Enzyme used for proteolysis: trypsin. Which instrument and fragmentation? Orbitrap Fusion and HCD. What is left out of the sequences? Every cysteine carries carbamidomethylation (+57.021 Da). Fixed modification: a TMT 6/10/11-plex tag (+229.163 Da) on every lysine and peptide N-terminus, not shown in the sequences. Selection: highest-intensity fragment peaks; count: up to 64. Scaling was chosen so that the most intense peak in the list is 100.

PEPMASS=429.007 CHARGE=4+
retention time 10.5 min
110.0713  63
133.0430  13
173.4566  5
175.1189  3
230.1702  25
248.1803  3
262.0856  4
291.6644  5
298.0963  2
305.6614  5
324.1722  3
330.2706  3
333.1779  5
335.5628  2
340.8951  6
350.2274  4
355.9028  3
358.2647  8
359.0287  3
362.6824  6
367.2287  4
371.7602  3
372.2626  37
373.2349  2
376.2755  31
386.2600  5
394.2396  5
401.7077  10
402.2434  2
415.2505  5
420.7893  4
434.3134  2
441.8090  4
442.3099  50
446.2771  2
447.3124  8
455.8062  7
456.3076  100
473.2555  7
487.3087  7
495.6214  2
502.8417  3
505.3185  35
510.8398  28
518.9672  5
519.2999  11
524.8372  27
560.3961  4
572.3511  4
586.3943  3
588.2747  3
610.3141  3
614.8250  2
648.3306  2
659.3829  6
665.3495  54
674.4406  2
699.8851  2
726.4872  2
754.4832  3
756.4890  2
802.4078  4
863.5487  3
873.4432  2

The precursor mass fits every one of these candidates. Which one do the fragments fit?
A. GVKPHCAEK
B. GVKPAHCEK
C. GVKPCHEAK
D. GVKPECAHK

(B)
Matched b and y ions by option: 7 for A, 14 for B, 7 for C and 6 for D.

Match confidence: firm
Labelled peaks: 376.2755 is y(1); 505.3185 is y(2); 665.3495 is y(3); 333.1779 is y(3) 2+; 802.4078 is y(4); 401.7077 is y(4) 2+; 873.4432 is y(5); 324.1722 is y(6) 3+; 386.2600 is b(2); 372.2626 is b(3) 2+; 420.7893 is b(4) 2+; 456.3076 is b(5) 2+; 524.8372 is b(6) 2+; 350.2274 is b(6) 3+; 487.3087 is y(2)-H2O; 726.4872 is b(3)-NH3; 358.2647 is a(2); 298.0963 is int(HC); 110.0713 is imm(H); 133.0430 is imm(C(cam)); 230.1702 is whole tag